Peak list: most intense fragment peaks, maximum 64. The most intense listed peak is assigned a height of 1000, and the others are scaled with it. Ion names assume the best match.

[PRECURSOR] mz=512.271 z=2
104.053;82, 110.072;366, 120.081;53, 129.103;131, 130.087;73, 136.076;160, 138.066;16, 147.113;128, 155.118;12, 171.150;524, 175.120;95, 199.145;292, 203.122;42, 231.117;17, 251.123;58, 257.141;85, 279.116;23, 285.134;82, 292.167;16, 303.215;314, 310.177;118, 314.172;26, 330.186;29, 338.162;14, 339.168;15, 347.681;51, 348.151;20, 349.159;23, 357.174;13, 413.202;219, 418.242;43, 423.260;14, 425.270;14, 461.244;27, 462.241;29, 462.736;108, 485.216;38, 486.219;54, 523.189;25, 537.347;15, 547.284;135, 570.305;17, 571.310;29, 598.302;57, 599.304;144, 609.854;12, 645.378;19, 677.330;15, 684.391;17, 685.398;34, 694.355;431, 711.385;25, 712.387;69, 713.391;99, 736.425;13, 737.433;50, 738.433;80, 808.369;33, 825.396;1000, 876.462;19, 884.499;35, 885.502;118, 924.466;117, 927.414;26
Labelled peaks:
- y1 +R, 175.120
- y2 +K, 303.215
- y3 +D, 418.242
- y4 +E, 547.284
- y5 +F, 694.355
- y5^2, 347.681
- y6 +M, 825.396
- y6^2, 413.202
- y7 +V, 924.466
- y7^2, 462.736
- b2 +VV, 199.145
- b3 +M, 330.186
- y5-NH3, 677.330
- y5-NH3^2, 339.168
- y6-NH3, 808.369
- a2, 171.150
- internal VM-CO, 203.122
- internal VM, 231.117
- internal MF-CO, 251.123
- internal MF, 279.116
- internal MFED, 523.189
- immonium M, 104.053
- immonium F, 120.081
Peptide call: VVMFEDKR
Est. probability: 99%
Other candidates: none
Mods: none; Share of listed intensity explained: 61%; Bonds covered: 7 of 7; Protein match: Lipoprotein, putative (DVU_0761, Q72E18); Location: 54-61; Organism: Nitratidesulfovibrio vulgaris; Termini: one end was not made by the enzyme; Order not fixed by the main ion series: none

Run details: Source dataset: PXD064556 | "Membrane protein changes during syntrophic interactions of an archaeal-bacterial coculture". Organisms in this study: Nitratidesulfovibrio vulgaris str. Hildenborough and Methanococcus maripaludis S2. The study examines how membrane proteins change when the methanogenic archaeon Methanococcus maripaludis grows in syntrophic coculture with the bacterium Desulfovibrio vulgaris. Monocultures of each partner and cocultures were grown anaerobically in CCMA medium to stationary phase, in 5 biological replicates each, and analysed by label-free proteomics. Conditions of this sample: material: whole cells; medium: CCMA medium, anaerobic, 37 °C; time: stationary phase. Digestion: trypsin. Note that the data were acquired on Orbitrap Exploris 480 with HCD fragmentation.